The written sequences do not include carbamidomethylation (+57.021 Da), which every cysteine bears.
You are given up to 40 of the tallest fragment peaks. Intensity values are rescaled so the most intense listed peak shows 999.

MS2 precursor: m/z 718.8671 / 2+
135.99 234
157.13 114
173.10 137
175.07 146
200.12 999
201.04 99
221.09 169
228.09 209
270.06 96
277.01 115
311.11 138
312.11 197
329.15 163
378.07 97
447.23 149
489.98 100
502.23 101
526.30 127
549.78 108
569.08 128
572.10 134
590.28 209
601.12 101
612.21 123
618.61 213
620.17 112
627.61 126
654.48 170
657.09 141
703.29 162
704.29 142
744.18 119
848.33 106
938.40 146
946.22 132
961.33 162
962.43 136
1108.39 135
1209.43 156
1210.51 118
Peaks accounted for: 200.12: a2 | 228.09: b2 | 311.11: b3-H2O | 312.11: b3-NH3 | 329.15: b3 | 572.10: y5-H2O | 590.28: y5 | 703.29: y6 | 961.33: y8 or b8 | 1108.39: y9 | 1209.43: y10 | 1210.51: y10 isotope
Possible sequences:
#1 NITFEELNTIDK, probability 90%
Modified residues: none
Chemical formula: C63H101N15O23
Calculated monoisotopic mass: 1435.7195 Da
Error: +0.1 ppm
Cleavages seen: 4 of 11
Organism: Trichodesmium erythraeum
Precursor neutral mass: 1435.720 Da

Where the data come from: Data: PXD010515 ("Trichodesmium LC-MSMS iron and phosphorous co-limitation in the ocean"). Sample organism: Trichodesmium erythraeum IMS101. The digestion used trypsin. The peptides were measured on Orbitrap Fusion. The fragment scans are low resolution (about ±0.5 m/z).